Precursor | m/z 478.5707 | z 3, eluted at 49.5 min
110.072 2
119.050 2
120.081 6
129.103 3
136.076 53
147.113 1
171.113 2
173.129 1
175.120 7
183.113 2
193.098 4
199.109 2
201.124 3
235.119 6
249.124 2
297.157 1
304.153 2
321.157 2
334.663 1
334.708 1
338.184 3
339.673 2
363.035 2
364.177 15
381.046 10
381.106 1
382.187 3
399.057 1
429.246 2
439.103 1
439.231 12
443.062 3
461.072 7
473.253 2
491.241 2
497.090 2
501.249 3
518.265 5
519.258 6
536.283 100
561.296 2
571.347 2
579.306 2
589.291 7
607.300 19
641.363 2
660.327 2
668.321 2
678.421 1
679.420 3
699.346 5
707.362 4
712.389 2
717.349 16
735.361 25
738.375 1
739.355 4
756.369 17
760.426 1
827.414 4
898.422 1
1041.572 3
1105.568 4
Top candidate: HPFPGAAGYPTYR (confident, 99%)
Elemental formula: C68H92N18O17; Organism: Homo sapiens; Observed mass: 1432.690 Da
Fragment annotation:
175.120: y1
338.184: y2
439.231: y3
536.283: y4
699.346: y5
756.369: y6
827.414: y7
235.119: b2
382.187: b3
607.300: b6
304.153: b6++
339.673: b7++
735.361: b8
898.422: b9
321.157: y2-NH3
519.258: y4-NH3
364.177: b3-H2O
589.291: b6-H2O
660.327: b7-H2O
717.349: b8-H2O
579.306: a6
707.362: a8
171.113: int(PT-CO)
199.109: int(PT)
297.157: int(PGAA)
110.072: immonium H
120.081: immonium F
136.076: immonium Y

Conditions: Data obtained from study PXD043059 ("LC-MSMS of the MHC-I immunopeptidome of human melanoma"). Organism: Homo sapiens. Sample conditions: extract: MHC class I immunoprecipitated peptides. These are peptides measured without any protease digest. Analysis was carried out on orbitrap.